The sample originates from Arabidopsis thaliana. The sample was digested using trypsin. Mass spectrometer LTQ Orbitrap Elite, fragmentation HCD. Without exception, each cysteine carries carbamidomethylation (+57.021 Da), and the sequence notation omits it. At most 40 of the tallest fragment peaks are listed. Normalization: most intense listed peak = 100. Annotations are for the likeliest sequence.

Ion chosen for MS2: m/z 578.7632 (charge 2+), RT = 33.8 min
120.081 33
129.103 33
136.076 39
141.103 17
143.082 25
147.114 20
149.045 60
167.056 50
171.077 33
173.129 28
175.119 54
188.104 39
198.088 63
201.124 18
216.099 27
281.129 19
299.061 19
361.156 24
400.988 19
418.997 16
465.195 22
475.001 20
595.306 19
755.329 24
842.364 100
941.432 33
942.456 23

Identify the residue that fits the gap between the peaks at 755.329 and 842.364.
That is a gap of 87.035, so it matches serine (S) (residue mass 87.032).

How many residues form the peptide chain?
The peptide has 9 residues.

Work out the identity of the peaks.
175.119: y1, 595.306: y4, 755.329: y5, 842.364: y6, 941.432: y7, 216.099: b2, 465.195: y3-NH3, 198.088: b2-H2O, 188.104: a2, 173.129: int(TV-CO), 201.124: int(TV), 361.156: int(SCL), 120.081: Imm-F

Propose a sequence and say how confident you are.
NTVSCLCFR (0.99)

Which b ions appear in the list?
b2.

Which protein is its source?
U3 snoRNP-associated protein-like YAO (YAO, Q9M0V4), residues 265 to 273; it is shared, with other genes numbering 2.

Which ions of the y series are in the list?
y1, y4, y5, y6 and y7.

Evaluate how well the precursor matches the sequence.
The m/z should be 578.7655 in theory, so the error is -4.0 ppm.